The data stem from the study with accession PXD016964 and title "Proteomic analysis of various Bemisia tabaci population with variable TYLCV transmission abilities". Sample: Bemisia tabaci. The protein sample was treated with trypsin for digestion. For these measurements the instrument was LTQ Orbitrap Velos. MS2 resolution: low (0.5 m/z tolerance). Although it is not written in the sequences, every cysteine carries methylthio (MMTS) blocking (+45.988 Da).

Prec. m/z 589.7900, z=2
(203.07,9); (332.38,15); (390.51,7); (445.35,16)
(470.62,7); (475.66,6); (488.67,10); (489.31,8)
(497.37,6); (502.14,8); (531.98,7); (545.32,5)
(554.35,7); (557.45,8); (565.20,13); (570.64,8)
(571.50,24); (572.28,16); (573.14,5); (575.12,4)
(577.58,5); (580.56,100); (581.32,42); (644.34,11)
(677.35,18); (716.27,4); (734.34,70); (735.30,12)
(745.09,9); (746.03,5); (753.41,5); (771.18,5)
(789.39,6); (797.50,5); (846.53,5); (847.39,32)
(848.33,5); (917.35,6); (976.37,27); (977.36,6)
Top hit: AMELGSTVQDK - 99%
Modifications: none | Matched intensity: 63% | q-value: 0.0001 | From protein: Arf-GAP domain-containing protein (BEMITA_LOCUS2360, A0A9P0A472) | Location: 274-284 | Residues whose order the peaks leave open: S6-T7, D10-K11
Peak labels:
489.31	y4
677.35	y6 +ST
734.34	y7 +G
847.39	y8 +L
976.37	y9 +E
488.67	y9++
554.35	y10++ +M
203.07	b2 +AM
332.38	b3 +E
445.35	b4 +L
502.14	b5 +G
789.39	b8 +STV
917.35	b9 +Q
716.27	y7-H2O
580.56	precursor-H2O++
735.30	y7 13C
848.33	y8 13C
977.36	y9 13C